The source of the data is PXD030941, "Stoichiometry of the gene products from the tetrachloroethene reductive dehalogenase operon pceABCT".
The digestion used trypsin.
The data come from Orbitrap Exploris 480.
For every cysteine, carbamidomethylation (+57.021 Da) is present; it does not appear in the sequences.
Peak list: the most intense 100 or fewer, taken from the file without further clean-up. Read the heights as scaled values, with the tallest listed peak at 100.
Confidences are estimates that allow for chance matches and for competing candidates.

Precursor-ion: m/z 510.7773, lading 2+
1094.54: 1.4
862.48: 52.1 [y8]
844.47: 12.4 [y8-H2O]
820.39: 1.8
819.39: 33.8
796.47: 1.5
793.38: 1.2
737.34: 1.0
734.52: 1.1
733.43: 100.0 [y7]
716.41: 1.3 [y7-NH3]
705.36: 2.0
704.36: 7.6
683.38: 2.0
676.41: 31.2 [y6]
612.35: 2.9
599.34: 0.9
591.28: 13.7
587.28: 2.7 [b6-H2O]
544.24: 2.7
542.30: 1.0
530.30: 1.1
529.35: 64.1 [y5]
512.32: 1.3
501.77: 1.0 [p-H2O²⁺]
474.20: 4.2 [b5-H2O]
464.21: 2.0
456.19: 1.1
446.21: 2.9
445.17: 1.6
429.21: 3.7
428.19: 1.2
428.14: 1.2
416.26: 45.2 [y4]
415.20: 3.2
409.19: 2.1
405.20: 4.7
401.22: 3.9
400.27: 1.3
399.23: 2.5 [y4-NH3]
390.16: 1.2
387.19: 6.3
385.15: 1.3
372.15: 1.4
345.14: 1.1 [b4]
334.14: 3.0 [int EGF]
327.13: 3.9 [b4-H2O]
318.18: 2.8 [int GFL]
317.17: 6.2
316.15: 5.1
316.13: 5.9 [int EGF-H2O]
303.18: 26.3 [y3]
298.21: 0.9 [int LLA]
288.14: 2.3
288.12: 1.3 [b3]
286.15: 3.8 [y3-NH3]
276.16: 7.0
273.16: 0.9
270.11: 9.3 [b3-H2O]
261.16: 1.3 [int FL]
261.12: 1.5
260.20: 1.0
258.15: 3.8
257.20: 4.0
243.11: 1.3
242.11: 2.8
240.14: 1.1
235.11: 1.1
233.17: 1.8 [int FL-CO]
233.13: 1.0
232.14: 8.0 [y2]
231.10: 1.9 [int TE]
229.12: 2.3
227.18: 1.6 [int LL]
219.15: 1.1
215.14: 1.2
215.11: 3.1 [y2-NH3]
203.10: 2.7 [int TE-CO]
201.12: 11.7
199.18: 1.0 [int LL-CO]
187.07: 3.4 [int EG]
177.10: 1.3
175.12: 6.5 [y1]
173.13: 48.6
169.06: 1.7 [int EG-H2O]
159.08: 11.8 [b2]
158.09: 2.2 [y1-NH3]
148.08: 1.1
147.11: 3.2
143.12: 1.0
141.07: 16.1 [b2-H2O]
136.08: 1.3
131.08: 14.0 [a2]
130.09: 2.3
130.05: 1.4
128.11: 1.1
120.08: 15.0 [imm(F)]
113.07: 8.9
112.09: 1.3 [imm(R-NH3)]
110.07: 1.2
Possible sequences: {"GTEGFLLAGR": "near certain, 99%"}
Elemental formula: C45H73N13O14
Precursor mass error: +0.1 ppm
Matched intensity: 66%
Cleavages seen: 8 of 9
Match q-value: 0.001
Precursor neutral mass: 1019.540 Da
Order taken from the database: G1-T2
Another precursor seems to contribute: SLDIWEEK/2 at m/z 510.26, with y1 147.11, b2 201.12, y2 276.16, b3 316.15, y3 405.20, y4 591.28, y5 704.36, y6 819.39